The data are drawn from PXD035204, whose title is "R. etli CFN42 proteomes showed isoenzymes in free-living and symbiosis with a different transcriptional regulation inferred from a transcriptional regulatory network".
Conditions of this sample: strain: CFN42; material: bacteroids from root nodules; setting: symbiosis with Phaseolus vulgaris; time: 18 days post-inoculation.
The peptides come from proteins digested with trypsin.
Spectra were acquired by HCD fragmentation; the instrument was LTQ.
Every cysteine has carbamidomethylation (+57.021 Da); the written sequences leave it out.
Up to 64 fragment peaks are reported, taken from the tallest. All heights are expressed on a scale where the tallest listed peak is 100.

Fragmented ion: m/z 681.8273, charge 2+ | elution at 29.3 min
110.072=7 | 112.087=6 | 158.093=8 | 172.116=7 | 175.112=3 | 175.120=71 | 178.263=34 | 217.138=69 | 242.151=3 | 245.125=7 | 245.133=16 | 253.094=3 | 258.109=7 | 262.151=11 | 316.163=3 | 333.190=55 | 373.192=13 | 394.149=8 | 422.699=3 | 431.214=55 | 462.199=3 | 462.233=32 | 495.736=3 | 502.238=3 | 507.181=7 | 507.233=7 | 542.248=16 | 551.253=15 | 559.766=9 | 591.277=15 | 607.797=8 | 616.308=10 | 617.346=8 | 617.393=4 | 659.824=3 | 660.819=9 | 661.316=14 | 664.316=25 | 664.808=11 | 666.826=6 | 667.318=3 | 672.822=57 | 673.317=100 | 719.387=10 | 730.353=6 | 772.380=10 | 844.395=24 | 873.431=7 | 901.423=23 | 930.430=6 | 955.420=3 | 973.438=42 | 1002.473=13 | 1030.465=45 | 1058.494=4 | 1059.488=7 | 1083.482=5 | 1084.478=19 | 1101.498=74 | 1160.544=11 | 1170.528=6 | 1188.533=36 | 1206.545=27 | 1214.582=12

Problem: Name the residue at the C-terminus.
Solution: Arginine, i.e. R.

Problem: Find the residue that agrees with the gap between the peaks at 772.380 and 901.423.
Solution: The two peaks differ by 129.043; this matches glutamate (E), residue mass 129.043.

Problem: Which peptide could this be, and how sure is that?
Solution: MLQENREEASR (prob. 0.99)

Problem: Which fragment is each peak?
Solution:
y1: 175.120
y2: 262.151
y3: 333.190
y4: 462.233
y5: 591.277
y7++: 431.214
y8++: 495.736
y9++: 559.766
y10++: 616.308
b2: 245.133
b3: 373.192
b4: 502.238
b6: 772.380
b7: 901.423
b8: 1030.465
b9: 1101.498
b9++: 551.253
b10: 1188.533
y1-NH3: 158.093
y2-NH3: 245.125
y3-NH3: 316.163
y6-NH3: 730.353
y7-NH3: 844.395
y7-NH3++: 422.699
y8-NH3: 973.438
y10-NH3: 1214.582
y10-NH3++: 607.797
b9-NH3: 1084.478
b9-H2O++: 542.248
b10-H2O: 1170.528
a2: 217.138
a7: 873.431
a8: 1002.473
a10: 1160.544
prec-H2O++: 672.822
prec-NH3++: 673.317
internal-LQ: 242.151
internal-QE: 258.109
immonium R-NH3: 112.087

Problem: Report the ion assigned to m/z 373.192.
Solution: The peak at m/z 373.192 is b3: the first 3 residues (MLQ), charge 1+.

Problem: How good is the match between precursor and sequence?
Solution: The error is +3.1 ppm relative to the theoretical m/z of 681.8252.

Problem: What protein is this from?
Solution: Energy-dependent translational throttle protein EttA (ettA, Q2K695), residues 249 to 259.

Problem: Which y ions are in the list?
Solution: y1, y2, y3, y4, y5, y7, y8, y9 and y10.